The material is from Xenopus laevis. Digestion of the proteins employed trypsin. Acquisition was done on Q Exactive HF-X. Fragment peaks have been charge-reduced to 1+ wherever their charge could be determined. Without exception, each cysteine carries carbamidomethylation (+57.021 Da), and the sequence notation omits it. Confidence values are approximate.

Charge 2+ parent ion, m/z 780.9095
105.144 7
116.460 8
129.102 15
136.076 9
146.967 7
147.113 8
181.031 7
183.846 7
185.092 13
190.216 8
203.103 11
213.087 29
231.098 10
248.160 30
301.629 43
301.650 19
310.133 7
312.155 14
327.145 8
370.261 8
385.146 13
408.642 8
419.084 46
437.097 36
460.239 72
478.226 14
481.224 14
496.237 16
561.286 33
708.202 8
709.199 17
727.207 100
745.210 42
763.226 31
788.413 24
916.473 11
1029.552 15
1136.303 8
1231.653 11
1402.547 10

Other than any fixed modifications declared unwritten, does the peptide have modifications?
No.

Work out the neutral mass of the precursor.
It comes to 1559.804 Da, via (m/z − 1.00728) × 2.

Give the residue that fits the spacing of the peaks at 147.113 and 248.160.
The gap equals 101.047 and corresponds to threonine (T), which has a residue mass of 101.048.

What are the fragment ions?
129.102: y1-H2O
147.113: y1
203.103: a2
213.087: b2-H2O
231.098: b2
248.160: y2
312.155: b3-H2O
460.239: y4
561.286: y5
788.413: y7
916.473: y8
1029.552: y9
1231.653: y11

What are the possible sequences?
{"ETVTTLQNLTPDTK": "99%"}

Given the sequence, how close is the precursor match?
The error is +0.1 ppm, given a calculated m/z of 780.9094.

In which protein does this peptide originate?
Collagen alpha-1(XII) chain (col12a1.S, A0A8J1KTG3), residues 775 to 788 (not unique: other genes encoding it, 1).

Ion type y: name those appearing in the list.
y1, y2, y4, y5, y7, y8, y9 and y11.

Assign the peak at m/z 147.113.
The ion observed at m/z 147.113 is y1. It represents the last residue (K), charge 1+.